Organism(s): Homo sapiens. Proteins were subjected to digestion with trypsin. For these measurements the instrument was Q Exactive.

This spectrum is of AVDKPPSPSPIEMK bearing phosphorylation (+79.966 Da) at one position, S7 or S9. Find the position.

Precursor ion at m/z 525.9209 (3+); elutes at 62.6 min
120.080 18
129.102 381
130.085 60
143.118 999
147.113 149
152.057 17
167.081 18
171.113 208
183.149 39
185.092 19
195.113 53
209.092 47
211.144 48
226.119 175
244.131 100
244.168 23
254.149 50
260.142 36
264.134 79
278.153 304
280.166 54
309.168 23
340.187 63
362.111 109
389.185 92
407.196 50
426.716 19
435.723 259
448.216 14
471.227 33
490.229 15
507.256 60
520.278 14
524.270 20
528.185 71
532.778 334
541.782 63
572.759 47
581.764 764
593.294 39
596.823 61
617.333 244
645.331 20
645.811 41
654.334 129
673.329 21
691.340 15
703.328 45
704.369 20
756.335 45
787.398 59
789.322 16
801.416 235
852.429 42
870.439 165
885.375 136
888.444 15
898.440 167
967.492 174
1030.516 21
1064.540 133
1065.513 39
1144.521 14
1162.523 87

It is on S7, making the peptide AVDKPPS[+79.9663]PSPIEMK. For y6 at 704.369 and y7 at 801.416, S7 gives a match and placement on S9 gives none.

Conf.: very high, 99%
Explained peaks:
143.118 → a2
581.764 → y10^2
129.102 → y1-H2O
532.778 → y10-H3PO4^2
278.153 → y2
435.723 → y8-H3PO4^2
617.333 → y5
801.416 → y7
171.113 → b2
967.492 → y9-H3PO4
870.439 → y8-H3PO4
147.113 → y1
1064.540 → y10-H3PO4
654.334 → y12-H3PO4^2
362.111 → int. PPS[+79.9663]
244.131 → int. DK
389.185 → y3-H2O
1162.523 → y10
340.187 → int. PIE
596.823 → y11-H3PO4^2
130.085 → y1-NH3
195.113 → int. PP
407.196 → y3
211.144 → int. PI
572.759 → y10-H2O^2
703.328 → y12^2
645.811 → y11^2
183.149 → int. PI-CO
260.142 → y2-H2O
471.227 → int. PIEM
309.168 → y5^2
524.270 → int. PSPIE
704.369 → y6
185.092 → int. PS
167.081 → int. PS-H2O
520.278 → y4